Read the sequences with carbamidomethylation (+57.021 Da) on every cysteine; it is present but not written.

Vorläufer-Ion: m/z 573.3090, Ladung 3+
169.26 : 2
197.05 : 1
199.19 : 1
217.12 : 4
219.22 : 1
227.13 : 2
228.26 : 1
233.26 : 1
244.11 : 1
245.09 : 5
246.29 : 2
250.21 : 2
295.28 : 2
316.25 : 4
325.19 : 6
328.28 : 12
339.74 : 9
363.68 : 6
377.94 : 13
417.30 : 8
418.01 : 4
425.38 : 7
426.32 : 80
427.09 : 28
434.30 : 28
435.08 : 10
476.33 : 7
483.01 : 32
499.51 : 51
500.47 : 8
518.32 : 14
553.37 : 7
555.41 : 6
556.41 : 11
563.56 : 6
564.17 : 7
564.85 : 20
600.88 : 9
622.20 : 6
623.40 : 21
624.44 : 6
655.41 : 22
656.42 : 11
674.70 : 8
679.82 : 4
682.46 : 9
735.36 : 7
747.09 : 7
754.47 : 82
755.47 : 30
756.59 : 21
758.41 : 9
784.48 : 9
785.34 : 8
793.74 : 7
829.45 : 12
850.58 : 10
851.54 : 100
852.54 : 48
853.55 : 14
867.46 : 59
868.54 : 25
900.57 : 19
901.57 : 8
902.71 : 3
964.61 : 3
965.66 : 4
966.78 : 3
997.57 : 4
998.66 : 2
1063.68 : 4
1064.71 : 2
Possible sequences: {"SR[Label:13C(6)]PEFMLPVHFYGK[Label:2H(4)]": "99%"}
Elemental formula: C75[13C]6H114[2H]4N20O19S | Calculated mass: 1716.9055 Da | Matched intensity: 64% | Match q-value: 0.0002
Assigned peaks:
* 250.21 = b2
* 328.28 = y5²⁺
* 377.94 = b6²⁺ or y6²⁺
* 425.38 = b7-H2O²⁺
* 426.32 = y7²⁺
* 434.30 = b7²⁺
* 476.33 = b4
* 483.01 = y8²⁺ or b8²⁺
* 518.32 = y4
* 600.88 = b10²⁺
* 623.40 = b5
* 624.44 = b5 13C
* 655.41 = y5
* 656.42 = y5 13C
* 674.70 = b11²⁺
* 747.09 = b12-H2O²⁺
* 754.47 = y6
* 755.47 = y6 13C
* 784.48 = b13²⁺
* 851.54 = y7
* 852.54 = y7 13C
* 867.46 = b7
* 868.54 = b7 13C
* 1063.68 = b9
* 1064.71 = b9 13C

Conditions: Organism(s): Homo sapiens. Experimental condition: strain: Flp-In T-REx 293; material: cells; time: 3 h induction. Proteolysis: trypsin. Mass spectrometer used: LTQ Orbitrap Elite. Low-resolution MS/MS; allow 0.5 m/z on fragment masses.